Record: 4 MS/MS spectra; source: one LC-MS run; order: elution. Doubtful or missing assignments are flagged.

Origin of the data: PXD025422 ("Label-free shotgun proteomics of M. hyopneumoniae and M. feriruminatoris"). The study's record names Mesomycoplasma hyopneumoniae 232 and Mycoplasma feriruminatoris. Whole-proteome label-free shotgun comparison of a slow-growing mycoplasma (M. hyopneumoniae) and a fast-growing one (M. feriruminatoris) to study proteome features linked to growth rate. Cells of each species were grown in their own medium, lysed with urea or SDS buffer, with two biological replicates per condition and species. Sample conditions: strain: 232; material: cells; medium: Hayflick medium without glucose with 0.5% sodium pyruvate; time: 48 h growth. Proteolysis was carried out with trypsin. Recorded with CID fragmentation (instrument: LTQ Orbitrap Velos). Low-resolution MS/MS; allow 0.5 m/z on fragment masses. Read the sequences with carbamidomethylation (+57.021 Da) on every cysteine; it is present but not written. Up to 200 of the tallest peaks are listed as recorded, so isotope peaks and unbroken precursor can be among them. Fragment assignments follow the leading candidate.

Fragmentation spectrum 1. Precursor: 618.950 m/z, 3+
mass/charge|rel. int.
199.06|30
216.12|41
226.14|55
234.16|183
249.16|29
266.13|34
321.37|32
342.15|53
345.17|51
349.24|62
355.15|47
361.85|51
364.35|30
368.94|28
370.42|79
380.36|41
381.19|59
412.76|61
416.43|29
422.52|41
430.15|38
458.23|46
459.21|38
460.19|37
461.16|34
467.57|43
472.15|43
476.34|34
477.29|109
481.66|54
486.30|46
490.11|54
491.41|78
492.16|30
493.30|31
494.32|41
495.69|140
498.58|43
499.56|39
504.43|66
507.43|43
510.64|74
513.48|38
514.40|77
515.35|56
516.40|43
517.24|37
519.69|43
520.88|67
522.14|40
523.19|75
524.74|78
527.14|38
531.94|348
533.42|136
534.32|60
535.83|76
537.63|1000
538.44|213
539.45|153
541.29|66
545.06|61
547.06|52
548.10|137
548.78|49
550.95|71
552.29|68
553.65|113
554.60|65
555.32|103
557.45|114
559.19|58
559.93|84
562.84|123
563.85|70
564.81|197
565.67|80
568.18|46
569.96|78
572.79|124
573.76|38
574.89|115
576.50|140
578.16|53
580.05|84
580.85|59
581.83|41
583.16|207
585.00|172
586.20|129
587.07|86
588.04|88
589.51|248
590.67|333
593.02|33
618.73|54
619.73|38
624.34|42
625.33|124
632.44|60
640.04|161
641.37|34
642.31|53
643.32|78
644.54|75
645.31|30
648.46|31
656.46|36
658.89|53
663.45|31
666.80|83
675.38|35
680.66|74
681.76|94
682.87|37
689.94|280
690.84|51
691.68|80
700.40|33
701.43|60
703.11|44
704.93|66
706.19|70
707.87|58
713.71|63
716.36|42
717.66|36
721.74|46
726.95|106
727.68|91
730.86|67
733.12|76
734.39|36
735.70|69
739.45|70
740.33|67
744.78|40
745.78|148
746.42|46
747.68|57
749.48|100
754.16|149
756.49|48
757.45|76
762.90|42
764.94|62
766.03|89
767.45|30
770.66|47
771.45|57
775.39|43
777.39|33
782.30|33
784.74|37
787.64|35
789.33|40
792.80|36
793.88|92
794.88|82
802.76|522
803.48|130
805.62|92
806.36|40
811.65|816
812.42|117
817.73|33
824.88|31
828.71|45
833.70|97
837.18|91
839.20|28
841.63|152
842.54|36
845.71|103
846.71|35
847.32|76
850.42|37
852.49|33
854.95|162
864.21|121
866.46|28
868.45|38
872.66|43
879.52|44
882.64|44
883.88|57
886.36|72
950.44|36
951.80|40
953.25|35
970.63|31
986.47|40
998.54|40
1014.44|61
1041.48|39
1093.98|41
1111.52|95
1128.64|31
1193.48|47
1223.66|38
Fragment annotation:
* 234.16 = y2
* 349.24 = y3
* 477.29 = y4
* 537.63 = y13+++
* 643.32 = b5
* 1014.44 = b8
* 564.81 = b9++
* 689.94 = b11++
* 754.16 = b12++
* 811.65 = b13++
* 625.33 = b5-H2O
* 531.94 = y13-H2O+++ or y13-NH3+++
* 802.76 = b13-H2O++ or b13-NH3++
Peptide matches: {"EN[+0.9840]NRQNQENIHQN[+0.9840]SK": "very weak, 25%", "ENNRQ[+0.9840]NQENIHQN[+0.9840]SK": "very weak, 20%", "ENNRQN[+0.9840]QENIHQN[+0.9840]SK": "very weak, 20%", "ENN[+0.9840]RQNQENIHQN[+0.9840]SK": "very weak, 20%"}
The fragments leave the site open.

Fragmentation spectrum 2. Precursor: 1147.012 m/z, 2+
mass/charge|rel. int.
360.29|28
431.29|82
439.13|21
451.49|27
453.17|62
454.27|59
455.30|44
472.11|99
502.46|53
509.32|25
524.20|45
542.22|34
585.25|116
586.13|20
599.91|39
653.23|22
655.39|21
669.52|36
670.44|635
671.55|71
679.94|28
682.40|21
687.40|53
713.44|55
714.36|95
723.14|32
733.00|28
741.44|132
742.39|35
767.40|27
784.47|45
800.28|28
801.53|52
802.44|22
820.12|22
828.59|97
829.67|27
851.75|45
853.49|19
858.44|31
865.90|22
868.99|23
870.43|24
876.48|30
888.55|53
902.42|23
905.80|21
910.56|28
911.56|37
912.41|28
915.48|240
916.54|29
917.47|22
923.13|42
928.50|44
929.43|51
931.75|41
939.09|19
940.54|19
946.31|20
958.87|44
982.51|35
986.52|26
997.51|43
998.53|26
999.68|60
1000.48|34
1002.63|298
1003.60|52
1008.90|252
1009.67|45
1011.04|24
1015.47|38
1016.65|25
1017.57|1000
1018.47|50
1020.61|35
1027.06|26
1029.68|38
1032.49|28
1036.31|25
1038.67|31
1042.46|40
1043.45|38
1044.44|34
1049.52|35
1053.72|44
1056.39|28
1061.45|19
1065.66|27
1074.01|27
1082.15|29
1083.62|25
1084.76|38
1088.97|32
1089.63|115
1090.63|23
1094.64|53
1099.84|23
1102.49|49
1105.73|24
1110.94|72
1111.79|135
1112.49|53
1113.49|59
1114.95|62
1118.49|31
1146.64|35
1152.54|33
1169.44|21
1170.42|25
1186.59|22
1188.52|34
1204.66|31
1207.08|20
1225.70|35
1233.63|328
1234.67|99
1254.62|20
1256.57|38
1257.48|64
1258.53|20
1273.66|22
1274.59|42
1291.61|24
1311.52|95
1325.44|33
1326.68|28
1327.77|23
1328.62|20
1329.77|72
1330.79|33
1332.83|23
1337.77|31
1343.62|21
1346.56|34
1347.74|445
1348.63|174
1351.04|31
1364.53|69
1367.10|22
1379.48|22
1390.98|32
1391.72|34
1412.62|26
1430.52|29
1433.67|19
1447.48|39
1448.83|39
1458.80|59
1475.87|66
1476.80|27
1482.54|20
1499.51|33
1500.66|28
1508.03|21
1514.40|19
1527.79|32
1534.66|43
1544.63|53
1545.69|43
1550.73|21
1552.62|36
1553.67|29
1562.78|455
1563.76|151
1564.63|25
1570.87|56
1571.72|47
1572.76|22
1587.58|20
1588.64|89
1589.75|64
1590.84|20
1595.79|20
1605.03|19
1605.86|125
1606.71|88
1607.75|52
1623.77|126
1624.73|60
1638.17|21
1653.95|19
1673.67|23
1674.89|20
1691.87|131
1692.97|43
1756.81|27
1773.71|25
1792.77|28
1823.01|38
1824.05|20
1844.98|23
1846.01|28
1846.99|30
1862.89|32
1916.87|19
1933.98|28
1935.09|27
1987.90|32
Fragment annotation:
* 360.29 = y4
* 431.29 = y5
* 502.46 = y6
* 670.44 = y8
* 741.44 = y9
* 828.59 = y10
* 915.48 = y11
* 1002.63 = y12
* 1089.63 = y13
* 1233.63 = y15
* 1347.74 = y16
* 1475.87 = y17
* 1562.78 = y18
* 1691.87 = y19
* 1017.57 = y22++
* 1291.61 = b12
* 1552.62 = b15
* 1623.77 = b16
* 1862.89 = b19
* 453.17 = b4-H2O
* 585.25 = b5-NH3
* 713.44 = b6-H2O
* 714.36 = b6-NH3
* 800.28 = b7-H2O
* 928.50 = b8-H2O
* 929.43 = b8-NH3
* 1042.46 = b9-H2O
* 1186.59 = b11-H2O
* 1274.59 = b12-NH3
* 1534.66 = b15-H2O
* 1916.87 = b20-NH3
* 1987.90 = b21-NH3
* 1032.49 = a9
* 586.13 = b5-NH3 13C
* 671.55 = y8 13C
* 742.39 = y9 13C
* 829.67 = y10 13C
* 916.54 = y11 13C
* 1003.60 = y12 13C
* 1090.63 = y13 13C
* 1234.67 = y15 13C
* 1348.63 = y16 13C
* 1476.80 = y17 13C
* 1553.67 = b15 13C
* 1563.76 = y18 13C
* 1624.73 = b16 13C
* 1692.97 = y19 13C
Peptide matches: {"QMPNMESQNSGSSSSAPAAAAAAK": "very strong, 99%"}
Molecular formula: C90H149N29O37S2

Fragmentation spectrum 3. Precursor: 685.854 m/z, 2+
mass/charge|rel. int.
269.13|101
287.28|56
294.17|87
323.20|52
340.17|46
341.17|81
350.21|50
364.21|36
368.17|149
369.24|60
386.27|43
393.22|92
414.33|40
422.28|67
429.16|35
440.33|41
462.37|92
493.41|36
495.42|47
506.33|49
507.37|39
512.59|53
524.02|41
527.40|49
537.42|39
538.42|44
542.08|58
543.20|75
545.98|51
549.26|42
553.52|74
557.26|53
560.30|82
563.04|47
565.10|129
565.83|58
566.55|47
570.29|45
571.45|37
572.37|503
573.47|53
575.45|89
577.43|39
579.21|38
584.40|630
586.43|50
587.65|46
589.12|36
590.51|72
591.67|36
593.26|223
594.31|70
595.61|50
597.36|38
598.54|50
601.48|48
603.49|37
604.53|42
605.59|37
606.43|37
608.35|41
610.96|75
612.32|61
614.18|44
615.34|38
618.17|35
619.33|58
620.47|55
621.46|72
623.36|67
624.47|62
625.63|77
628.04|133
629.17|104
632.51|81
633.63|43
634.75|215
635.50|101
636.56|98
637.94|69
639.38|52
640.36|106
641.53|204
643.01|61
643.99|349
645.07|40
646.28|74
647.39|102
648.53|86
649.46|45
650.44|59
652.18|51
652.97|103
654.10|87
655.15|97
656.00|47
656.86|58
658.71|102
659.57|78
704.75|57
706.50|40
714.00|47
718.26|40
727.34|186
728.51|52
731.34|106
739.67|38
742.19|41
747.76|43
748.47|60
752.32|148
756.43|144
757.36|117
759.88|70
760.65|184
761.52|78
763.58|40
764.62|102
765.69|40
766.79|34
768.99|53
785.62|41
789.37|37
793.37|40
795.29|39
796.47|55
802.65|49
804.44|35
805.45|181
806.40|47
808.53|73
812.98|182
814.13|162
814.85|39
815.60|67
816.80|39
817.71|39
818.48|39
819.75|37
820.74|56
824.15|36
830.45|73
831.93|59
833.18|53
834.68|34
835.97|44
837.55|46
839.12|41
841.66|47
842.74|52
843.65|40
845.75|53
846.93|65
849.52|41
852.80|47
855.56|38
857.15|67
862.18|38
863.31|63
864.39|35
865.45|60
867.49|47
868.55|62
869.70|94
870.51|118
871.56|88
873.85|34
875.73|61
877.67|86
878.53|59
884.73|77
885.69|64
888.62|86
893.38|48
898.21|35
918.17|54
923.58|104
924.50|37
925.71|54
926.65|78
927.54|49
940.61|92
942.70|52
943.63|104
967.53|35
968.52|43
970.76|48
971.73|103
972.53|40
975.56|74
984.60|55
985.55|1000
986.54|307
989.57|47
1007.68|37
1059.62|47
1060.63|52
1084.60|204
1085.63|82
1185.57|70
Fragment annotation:
* 294.17 = y2
* 393.22 = y3
* 506.33 = y4
* 756.43 = y6
* 870.51 = y7
* 985.55 = y8
* 1084.60 = y9
* 386.27 = b4
* 865.45 = b8
* 967.53 = y8-H2O
* 584.40 = y10-H2O++
* 269.13 = b3-H2O
* 368.17 = b4-H2O
* 593.26 = y5 or y10++
* 986.54 = y8 13C
* 1085.63 = y9 13C
Peptide matches: {"ANTVN[+0.9840]NYSLVFK": "weak, 55%", "ANTVNN[+0.9840]YSLVFK": "weak, 45%"}
The fragments leave the site open.

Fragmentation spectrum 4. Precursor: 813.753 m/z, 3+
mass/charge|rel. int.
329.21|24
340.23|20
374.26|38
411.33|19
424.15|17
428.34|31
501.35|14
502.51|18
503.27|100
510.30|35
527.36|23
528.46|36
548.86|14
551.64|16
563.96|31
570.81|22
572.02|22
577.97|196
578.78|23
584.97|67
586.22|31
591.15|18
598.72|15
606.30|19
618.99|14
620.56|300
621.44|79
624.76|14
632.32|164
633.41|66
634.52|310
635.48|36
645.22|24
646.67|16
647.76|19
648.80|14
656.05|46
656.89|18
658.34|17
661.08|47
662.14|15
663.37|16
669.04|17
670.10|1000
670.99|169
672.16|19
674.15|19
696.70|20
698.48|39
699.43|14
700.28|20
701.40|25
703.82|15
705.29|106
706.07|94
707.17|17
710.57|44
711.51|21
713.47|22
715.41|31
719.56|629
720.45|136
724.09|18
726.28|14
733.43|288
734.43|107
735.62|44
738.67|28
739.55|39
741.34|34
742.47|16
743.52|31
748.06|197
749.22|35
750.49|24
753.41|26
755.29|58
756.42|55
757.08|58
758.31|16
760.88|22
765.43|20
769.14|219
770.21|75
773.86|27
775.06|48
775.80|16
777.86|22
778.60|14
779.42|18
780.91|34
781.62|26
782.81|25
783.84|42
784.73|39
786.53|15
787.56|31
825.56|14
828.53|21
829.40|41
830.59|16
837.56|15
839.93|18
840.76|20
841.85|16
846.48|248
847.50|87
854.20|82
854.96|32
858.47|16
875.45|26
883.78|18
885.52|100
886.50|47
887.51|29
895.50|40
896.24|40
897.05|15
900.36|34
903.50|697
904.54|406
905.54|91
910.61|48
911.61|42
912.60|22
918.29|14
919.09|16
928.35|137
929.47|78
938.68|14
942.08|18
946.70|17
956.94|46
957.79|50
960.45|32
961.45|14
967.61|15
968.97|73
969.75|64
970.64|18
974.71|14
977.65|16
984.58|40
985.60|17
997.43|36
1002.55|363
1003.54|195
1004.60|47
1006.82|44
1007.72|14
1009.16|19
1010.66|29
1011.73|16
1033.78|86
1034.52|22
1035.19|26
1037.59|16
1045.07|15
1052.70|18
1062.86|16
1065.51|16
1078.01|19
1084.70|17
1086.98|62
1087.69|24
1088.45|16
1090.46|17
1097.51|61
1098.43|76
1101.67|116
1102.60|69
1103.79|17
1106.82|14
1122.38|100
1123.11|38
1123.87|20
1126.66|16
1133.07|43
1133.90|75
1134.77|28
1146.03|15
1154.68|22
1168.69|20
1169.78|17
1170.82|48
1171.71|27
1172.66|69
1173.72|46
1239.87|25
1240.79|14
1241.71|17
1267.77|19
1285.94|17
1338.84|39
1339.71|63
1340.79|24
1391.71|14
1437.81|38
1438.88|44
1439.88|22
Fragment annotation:
* 374.26 = y3
* 503.27 = y4
* 632.32 = y5
* 733.43 = y6
* 846.48 = y7
* 903.50 = y8
* 1002.55 = y9
* 1101.67 = y10
* 1172.66 = y11
* 875.45 = y16++
* 1122.38 = y20++
* 527.36 = b5
* 928.35 = b8
* 634.52 = b11++
* 670.10 = b12++
* 1437.81 = b13
* 719.56 = b13++
* 769.14 = b14++
* 854.20 = b16++
* 1033.78 = b19++
* 715.41 = y6-H2O
* 885.52 = y8-H2O
* 984.58 = y9-H2O
* 577.97 = b10++ or y11-H2O++
* 633.41 = y5 13C
* 734.43 = y6 13C
* 847.50 = y7 13C
* 929.47 = b8 13C
* 985.60 = y9-H2O 13C
* 1003.54 = y9 13C
* 1102.60 = y10 13C
* 1173.72 = y11 13C
Peptide matches: {"VPACVYTHPEIAVVGLTEEQAR": "very strong, 99%"}
Molecular formula: C107H171N29O34S